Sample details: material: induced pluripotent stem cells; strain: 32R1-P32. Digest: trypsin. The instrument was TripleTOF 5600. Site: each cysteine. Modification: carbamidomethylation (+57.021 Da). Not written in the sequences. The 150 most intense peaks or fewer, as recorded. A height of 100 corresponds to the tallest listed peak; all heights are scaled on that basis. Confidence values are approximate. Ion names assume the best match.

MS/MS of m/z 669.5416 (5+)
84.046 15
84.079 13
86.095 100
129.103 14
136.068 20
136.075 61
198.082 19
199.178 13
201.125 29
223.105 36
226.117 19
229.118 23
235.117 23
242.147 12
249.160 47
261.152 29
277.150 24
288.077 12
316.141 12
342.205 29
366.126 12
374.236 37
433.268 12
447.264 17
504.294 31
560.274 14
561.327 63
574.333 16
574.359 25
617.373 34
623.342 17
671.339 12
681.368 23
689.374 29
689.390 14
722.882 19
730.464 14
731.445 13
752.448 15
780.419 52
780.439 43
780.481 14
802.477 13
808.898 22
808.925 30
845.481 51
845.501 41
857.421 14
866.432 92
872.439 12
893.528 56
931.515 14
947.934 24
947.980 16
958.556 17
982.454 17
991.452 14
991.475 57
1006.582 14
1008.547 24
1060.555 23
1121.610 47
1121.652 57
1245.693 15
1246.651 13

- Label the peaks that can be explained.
  immonium L/I at 86.095; y16^2 at 866.432; b10^2 at 561.327; immonium Y at 136.075; y18^2 at 991.475; b10 at 1121.652; b8 at 893.528; a2 at 249.160; b7 at 780.439; y3 at 374.236; PHGLV internal at 504.294; LLD internal at 342.205; y2 at 261.152; SI internal at 201.125; y5 at 574.359; b2 at 277.150; LD internal at 229.118; b6 at 681.368; y9 at 1060.555; y15^2 at 808.898; y13^2 at 722.882; y11^2 at 623.342; b8^2 at 447.264; y18-H2O^2 at 982.454; a7 at 752.448; immonium E-H2O at 84.046; y11 at 1245.693; y16-H2O^2 at 857.421; y1-H2O at 129.103; y6 at 689.390; y8 at 931.515; y7 at 802.477

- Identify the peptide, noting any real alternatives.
  IYPHGLVLLDLQSYDGDAQGKEEIDSILNK (confident, 99%)

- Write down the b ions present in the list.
  b2, b6, b7, b8 and b10.

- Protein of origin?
  Spermine synthase (SMS, P52788), residues 63 to 92.